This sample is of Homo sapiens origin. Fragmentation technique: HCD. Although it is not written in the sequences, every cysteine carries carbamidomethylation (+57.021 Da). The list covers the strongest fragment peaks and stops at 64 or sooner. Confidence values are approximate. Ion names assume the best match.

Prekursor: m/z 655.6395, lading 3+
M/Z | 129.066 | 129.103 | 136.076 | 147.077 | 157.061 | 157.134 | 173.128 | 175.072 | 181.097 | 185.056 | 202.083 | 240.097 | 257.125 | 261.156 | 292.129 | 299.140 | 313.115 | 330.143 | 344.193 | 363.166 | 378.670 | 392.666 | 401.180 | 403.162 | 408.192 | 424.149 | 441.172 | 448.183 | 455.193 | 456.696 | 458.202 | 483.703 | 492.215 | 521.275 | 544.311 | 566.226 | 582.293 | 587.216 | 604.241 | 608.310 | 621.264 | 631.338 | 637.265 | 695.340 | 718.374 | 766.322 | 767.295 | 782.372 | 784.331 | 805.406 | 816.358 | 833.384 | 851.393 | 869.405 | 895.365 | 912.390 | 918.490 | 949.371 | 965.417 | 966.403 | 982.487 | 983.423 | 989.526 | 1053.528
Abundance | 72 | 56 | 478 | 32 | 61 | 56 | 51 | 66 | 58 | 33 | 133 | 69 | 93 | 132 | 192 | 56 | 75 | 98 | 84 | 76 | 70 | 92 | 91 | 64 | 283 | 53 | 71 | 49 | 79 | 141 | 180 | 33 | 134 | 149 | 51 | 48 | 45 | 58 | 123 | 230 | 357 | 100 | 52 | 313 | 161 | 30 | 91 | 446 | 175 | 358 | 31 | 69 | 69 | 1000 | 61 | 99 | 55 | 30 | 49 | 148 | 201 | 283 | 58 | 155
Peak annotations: {"y2": 261.156, "y3": 408.192, "y4": 521.275, "y5": 608.310, "y6": 695.340, "y7": 782.372, "y8": 869.405, "y9": 982.487, "y10": 1053.528, "b2": 202.083, "b3": 330.143, "b4": 458.202, "b5": 621.264, "b6": 784.331, "b7": 912.390, "b8": 983.423, "y1-H2O": 129.103, "y3-CH4SO": 344.193, "y5-CH4SO": 544.311, "y6-CH4SO": 631.338, "y7-CH4SO": 718.374, "y8-CH4SO": 805.406, "y8-H2O": 851.393, "y9-CH4SO": 918.490, "y10-CH4SO": 989.526, "y11-H2O++": 582.293, "b2-NH3": 185.056, "b3-NH3": 313.115, "b4-NH3": 441.172, "b5-NH3": 604.241, "b6-H2O": 766.322, "b6-NH3": 767.295, "b7-NH3": 895.365, "b8-H2O": 965.417, "b8-NH3": 966.403, "int. SS-CO": 147.077, "int. SS-H2O": 157.061, "int. SS": 175.072, "int. QQ": 257.125, "int. QY": 292.129, "int. YQA": 363.166, "int. QYY": 455.193, "imm(Y)": 136.076}
Best candidate: SNQQYYQALSSSSIM[Oxidation]NK
How sure: 99%
Runners-up: none close
Mods: oxidation on M15
Calculated monoisotopic mass: 1963.8946 Da
Matched intensity: 84%
Source protein: Tropomodulin-1 (TMOD1, P28289)
Measured neutral mass: 1963.897 Da
Stretches of unproven order: S1-N2, N16-K17